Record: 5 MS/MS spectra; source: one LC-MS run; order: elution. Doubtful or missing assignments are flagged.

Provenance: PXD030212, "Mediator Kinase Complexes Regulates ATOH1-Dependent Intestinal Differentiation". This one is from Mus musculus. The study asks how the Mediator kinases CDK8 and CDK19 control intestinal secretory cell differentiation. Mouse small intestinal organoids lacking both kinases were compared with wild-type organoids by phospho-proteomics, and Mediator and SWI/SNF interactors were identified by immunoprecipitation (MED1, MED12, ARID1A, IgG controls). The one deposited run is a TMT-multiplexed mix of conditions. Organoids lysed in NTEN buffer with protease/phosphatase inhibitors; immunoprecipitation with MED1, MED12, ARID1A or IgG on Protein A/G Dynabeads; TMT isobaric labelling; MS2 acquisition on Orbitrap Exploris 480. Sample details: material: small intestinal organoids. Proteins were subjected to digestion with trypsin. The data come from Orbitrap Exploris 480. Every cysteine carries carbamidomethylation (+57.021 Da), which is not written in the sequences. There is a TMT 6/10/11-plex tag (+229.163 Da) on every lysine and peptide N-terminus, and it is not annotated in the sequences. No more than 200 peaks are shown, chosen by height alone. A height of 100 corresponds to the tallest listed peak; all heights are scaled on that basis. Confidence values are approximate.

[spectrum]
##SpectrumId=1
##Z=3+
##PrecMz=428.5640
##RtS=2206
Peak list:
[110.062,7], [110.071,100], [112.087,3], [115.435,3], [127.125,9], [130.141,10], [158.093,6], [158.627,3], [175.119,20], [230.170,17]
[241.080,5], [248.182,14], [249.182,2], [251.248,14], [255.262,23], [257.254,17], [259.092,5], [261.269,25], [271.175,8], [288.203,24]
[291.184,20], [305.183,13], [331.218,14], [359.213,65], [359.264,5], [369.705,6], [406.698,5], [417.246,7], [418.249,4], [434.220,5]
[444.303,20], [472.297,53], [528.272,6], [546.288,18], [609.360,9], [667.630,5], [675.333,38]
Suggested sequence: Q[Deamidated]IHEEEIR
Confidence in the match: confident
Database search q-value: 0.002; From protein: Keratin, type II cytoskeletal 8 (Krt8, P11679); Residues: 232-239; Residues the ladder does not order: none
Fragment annotation: 175.12 = y1, 288.20 = y2, 417.25 = y3, 546.29 = y4, 675.33 = y5, 406.70 = y6(2+), 359.21 = b1, 472.30 = b2, 609.36 = b3, 305.18 = b3(2+), 369.71 = b4(2+), 434.22 = b5(2+), 158.09 = y1-17, 271.18 = y2-17, 528.27 = y4-18, 331.22 = a1, 444.30 = a2, 241.08 = internal EE-18, 259.09 = internal EE, 110.07 = immonium H, 112.09 = immonium R-17, 230.17 = whole tag, 127.13 = reporter, 130.14 = reporter, 418.25 = y3 13C

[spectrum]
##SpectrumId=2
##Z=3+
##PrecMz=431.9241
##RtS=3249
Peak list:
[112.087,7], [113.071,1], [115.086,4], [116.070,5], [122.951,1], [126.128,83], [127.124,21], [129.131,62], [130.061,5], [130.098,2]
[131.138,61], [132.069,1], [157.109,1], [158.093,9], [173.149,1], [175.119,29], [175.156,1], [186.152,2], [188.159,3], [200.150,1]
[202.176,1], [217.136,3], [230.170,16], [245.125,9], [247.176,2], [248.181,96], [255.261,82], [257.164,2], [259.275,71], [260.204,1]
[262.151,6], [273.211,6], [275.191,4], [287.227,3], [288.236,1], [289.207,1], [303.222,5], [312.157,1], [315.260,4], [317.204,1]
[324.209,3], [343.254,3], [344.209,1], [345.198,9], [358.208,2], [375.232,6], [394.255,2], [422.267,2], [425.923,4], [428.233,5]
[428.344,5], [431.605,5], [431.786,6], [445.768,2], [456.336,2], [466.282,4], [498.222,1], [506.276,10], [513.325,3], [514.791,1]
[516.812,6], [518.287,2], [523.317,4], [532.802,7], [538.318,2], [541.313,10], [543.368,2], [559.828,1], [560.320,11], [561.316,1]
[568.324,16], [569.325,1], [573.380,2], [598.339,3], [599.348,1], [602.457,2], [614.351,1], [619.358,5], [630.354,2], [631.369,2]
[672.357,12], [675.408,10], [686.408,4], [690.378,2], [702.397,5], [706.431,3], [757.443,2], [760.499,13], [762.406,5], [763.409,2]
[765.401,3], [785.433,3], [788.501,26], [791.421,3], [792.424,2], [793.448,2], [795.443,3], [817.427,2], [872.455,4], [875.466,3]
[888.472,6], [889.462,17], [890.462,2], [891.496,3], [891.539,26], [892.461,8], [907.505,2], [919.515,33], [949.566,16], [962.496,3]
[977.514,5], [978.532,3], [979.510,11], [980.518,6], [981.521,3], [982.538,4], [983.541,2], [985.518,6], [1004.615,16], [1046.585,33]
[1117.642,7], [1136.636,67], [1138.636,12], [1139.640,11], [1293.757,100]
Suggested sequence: LGQ[Deamidated]HRPISR
Confidence in the match: doubtful
Fragment annotation: 175.12 = y1, 262.15 = y2, 375.23 = y3, 343.25 = b1, 516.81 = b7(2+), 157.11 = y1-18, 158.09 = y1-17, 245.13 = y2-17, 358.21 = y3-17, 315.26 = a1, 425.92 = parent-18(3+), 1293.76 = parent, 112.09 = immonium R-17, 230.17 = whole tag, 126.13 = reporter, 127.12 = reporter, 129.13 = reporter, 131.14 = reporter

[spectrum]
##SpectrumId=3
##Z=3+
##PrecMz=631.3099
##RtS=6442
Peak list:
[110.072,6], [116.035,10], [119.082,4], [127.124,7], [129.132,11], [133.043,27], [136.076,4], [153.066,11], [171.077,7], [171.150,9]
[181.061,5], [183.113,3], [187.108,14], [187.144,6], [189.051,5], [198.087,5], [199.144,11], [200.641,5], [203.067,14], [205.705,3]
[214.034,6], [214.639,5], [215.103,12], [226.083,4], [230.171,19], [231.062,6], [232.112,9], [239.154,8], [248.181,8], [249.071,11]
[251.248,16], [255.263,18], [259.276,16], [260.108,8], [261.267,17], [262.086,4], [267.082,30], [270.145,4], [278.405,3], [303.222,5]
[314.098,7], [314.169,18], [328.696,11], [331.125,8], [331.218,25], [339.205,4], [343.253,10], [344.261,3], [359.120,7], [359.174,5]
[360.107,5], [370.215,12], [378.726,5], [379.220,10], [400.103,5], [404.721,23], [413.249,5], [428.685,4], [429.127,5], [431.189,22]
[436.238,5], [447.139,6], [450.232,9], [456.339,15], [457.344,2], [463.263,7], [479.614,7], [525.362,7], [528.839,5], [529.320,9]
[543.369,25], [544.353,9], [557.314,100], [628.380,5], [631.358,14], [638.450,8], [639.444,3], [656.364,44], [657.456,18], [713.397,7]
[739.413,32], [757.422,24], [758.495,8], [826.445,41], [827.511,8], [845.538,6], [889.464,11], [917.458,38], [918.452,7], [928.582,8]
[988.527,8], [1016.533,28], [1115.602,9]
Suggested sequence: TPEVTCVVVDVSQDD
Confidence in the match: confident
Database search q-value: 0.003; Residues the ladder does not order: P2-E3, V4-T5, V9-Q13
Fragment annotation: 249.07 = y2, 331.22 = b1, 557.31 = b3, 757.42 = b5, 917.46 = b6, 1016.53 = b7, 1115.60 = b8, 116.04 = y1-18, 231.06 = y2-18, 359.12 = y3-18, 360.11 = y3-17, 447.14 = y4-17, 739.41 = b5-18, 303.22 = a1, 529.32 = a3, 889.46 = a6, 314.17 = internal VVD, 331.13 = internal SQD, 359.17 = internal CVV, 133.04 = immonium C(cam), 230.17 = whole tag, 127.12 = reporter, 129.13 = reporter

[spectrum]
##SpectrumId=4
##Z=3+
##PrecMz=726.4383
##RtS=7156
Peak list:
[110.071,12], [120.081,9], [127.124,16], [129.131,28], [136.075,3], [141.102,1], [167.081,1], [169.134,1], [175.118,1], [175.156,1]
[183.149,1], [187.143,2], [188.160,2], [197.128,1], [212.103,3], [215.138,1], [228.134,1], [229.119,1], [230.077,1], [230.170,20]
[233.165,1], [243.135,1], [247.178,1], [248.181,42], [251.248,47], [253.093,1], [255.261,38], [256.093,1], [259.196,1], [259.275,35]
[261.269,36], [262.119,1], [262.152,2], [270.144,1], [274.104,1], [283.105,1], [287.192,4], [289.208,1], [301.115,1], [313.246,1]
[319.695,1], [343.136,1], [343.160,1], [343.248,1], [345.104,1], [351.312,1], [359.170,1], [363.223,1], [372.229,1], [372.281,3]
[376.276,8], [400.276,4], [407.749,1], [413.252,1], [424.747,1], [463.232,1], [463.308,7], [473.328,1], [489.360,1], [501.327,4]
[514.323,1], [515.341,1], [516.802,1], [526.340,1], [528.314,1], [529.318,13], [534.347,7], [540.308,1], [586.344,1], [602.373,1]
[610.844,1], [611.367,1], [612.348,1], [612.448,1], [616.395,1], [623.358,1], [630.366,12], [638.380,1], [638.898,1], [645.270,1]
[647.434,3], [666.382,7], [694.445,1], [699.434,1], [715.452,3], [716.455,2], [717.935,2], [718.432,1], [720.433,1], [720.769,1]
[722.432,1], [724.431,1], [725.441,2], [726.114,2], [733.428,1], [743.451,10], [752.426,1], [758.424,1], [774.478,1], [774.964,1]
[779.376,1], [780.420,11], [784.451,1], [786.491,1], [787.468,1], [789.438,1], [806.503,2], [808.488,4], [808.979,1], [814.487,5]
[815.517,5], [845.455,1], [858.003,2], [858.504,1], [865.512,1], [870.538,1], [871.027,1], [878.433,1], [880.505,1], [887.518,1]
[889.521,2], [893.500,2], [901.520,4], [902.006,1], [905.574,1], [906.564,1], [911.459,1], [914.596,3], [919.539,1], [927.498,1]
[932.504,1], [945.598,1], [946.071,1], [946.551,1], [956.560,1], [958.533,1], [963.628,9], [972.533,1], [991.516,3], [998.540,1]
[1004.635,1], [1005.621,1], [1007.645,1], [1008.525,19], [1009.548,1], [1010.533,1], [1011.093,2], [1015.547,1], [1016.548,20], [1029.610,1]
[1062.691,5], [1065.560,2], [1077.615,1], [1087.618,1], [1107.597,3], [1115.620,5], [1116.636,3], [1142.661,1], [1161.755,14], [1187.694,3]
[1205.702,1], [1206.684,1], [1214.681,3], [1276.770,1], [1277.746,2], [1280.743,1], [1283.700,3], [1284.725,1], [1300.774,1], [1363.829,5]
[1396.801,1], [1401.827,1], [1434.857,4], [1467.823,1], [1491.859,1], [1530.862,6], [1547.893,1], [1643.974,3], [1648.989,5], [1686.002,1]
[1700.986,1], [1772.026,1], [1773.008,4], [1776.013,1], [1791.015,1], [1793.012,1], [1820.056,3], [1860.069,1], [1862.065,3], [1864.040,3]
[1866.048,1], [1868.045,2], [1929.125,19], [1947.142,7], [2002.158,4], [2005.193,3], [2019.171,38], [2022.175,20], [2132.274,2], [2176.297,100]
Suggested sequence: GLETIASDVVSLASKAR selected as M+2
Confidence in the match: fairly confident
From protein: Dihydrolipoyllysine-residue acetyltransferase component of pyruvate dehydrogenase complex, mitochondrial (Dlat, Q8BMF4); Residues: 528-544; Residues the ladder does not order: S11-A16
Fragment annotation: 175.12 = y1, 1776.01 = y15, 287.19 = b1, 400.28 = b2, 529.32 = b3, 630.37 = b4, 743.45 = b5, 814.49 = b6, 901.52 = b7, 1016.55 = b8, 1115.62 = b9, 1214.68 = b10, 998.54 = b8-18, 1283.70 = b11-18, 1396.80 = b12-18, 1467.82 = b13-18, 956.56 = b15-18(2+), 259.20 = a1, 372.28 = a2, 501.33 = a3, 602.37 = a4, 715.45 = a5, 786.49 = a6, 1087.62 = a9, 230.17 = whole tag, 127.12 = reporter, 129.13 = reporter, 716.46 = a5 13C

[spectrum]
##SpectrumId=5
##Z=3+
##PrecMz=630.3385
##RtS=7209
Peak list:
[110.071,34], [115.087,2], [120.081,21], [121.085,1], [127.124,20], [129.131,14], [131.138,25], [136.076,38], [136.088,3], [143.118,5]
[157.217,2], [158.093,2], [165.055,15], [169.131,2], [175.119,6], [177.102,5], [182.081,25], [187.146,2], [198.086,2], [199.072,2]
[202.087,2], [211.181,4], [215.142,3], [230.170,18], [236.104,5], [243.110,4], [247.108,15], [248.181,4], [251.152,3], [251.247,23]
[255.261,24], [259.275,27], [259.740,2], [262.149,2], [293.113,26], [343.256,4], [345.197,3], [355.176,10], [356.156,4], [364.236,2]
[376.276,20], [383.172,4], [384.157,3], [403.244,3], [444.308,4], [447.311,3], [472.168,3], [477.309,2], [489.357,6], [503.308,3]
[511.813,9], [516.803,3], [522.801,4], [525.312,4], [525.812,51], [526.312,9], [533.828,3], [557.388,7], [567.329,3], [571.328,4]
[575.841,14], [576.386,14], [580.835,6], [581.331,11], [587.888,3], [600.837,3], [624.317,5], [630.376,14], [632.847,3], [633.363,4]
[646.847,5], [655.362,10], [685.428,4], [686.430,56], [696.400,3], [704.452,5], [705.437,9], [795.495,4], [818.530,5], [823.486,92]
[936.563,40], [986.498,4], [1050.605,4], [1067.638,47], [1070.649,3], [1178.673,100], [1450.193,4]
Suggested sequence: LTLEHLNQMVGIEY
Confidence in the match: confident
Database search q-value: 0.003; From protein: Mediator of RNA polymerase II transcription subunit 6 (Med6, Q921D4); Residues: 55-68; Residues the ladder does not order: V10-E13
Fragment annotation: 182.08 = y1, 343.26 = b1, 444.31 = b2, 557.39 = b3, 686.43 = b4, 823.49 = b5, 936.56 = b6, 525.81 = b7(2+), 1178.67 = b8, 655.36 = b9(2+), 293.11 = y2-18, 403.24 = b5-18(2+), 516.80 = b7-18(2+), 580.84 = b8-18(2+), 581.33 = b8-17(2+), 646.85 = b9-17(2+), 795.50 = a5, 243.11 = internal NQ, 251.15 = internal HL, 110.07 = immonium H, 136.08 = immonium Y, 230.17 = whole tag, 127.12 = reporter, 129.13 = reporter, 131.14 = reporter, 526.31 = b7(2+) 13C